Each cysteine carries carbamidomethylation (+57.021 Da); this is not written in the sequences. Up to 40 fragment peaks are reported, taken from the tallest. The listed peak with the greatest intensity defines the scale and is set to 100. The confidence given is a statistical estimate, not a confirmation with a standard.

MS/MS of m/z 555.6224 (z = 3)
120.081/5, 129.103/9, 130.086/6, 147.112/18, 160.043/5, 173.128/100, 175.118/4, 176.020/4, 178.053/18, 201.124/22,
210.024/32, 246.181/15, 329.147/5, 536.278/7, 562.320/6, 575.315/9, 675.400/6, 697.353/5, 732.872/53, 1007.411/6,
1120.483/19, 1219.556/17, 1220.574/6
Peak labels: y1-H2O 129.103, y1-NH3 130.086, y1 147.112, y3^2+ 173.128, b2 201.124, y2 246.181, y9^2+ 575.315, y11^2+ 697.353, y12^2+ 732.872
Call: SLAEDYRQDELVVK
How sure: 0.90
Monoisotopic mass: 1663.8417 Da
Explained intensity: 63%
Bond coverage: 6 of 13
From protein: Fused isobutyryl-CoA mutase (icmF, A0A9R0NUS2)
Location: 502-515

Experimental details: The material is from Amycolatopsis mediterranei S699. Experimental condition: material: cells. The protease here was trypsin. Measurements were performed with Q Exactive as the instrument.